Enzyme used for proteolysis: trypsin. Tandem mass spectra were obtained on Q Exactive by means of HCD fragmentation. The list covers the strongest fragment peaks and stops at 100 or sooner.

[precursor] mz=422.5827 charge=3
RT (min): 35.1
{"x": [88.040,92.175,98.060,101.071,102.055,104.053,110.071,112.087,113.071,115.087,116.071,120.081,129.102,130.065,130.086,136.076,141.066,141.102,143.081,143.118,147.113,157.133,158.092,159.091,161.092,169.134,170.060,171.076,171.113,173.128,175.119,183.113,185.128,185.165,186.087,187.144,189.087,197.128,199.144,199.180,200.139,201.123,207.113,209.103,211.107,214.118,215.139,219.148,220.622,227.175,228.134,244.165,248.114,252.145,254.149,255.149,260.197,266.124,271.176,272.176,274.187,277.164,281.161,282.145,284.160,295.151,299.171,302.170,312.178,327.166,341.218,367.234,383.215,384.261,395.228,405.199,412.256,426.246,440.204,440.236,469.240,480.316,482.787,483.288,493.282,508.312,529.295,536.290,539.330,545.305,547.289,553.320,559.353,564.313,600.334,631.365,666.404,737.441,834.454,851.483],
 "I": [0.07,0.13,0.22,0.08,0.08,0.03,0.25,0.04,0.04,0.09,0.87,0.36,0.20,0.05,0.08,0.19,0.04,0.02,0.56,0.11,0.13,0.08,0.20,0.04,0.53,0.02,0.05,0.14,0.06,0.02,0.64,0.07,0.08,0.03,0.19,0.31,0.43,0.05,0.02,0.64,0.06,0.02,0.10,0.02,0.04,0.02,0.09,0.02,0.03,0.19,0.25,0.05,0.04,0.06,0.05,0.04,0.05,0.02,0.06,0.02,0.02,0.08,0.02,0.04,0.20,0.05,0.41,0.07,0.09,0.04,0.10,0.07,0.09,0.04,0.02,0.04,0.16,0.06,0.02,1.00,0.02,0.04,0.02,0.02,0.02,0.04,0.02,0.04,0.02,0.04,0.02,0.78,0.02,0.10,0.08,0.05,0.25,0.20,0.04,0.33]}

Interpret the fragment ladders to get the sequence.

In neutral form, the 3+ precursor at m/z 422.5827 has a mass of 1264.726 Da.

y series, read from the C-terminus, starting from water plus a proton (19.018):
y1 175.119: +156.101 = R
y2 312.178: +137.059 = H
y3 383.215: +71.037 = A
y4 440.236: +57.021 = G
y5 553.320: +113.084 = L/I
y6 666.404: +113.084 = L/I
y7 737.441: +71.037 = A
y8 851.483: +114.042 = N
From the end of the y ladder to the whole peptide (MH+): 414.25 = a gap of unknown composition

b ions in order from the N-terminus, measured from a proton (1.007):
b2 189.087: +188.080 = possibly G + M, or S + T (order not shown)
b3 302.170: +113.083 = L/I
b5 529.295: +227.125 = possibly A + R, or L/I + N, or Q + V (order not shown)
b6 600.334: +71.039 = A

Given the precursor mass, the b ion at 302.170 and the y ion at 851.483 break bonds that are 113.09 apart: L/I

These steps get as far as {188.080}LLNALLGAHR, leaving the gaps open. L = Leu or Ile.

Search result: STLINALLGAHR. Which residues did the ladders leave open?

ST accounts for the 188.080 gap (calc. 188.080).
Whole peptide: calculated 1264.725 Da, measured 1264.726.

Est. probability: 99%
Peak annotations:
mz,ion
440.236,y4
553.320,y5
199.180,LI-CO internal
175.119,y1
161.092,a2
189.087,b2
299.171,INA internal
851.483,y8
187.144,TL-CO internal
228.134,IN internal
666.404,y6
110.071,Imm-H
284.160,b3-H2O
158.092,y1-NH3
737.441,y7
186.087,NA internal
227.175,LI internal
412.256,LINA internal
171.076,b2-H2O
143.118,LG-CO internal
341.218,LIN internal
215.139,TL internal
312.178,y2
383.215,y3
185.128,AL internal
600.334,b6
277.164,y5²⁺
157.133,AL-CO internal
302.170,b3
200.139,IN-CO internal
426.246,y8²⁺
171.113,LG internal
295.151,y2-NH3
197.128,TL-H2O internal
112.087,Imm-R-NH3
834.454,y8-NH3
536.290,y5-NH3
220.622,y4²⁺
266.124,GAH internal
209.103,AH internal
539.330,y10²⁺
483.288,y9²⁺+i
482.787,y9²⁺
529.295,b5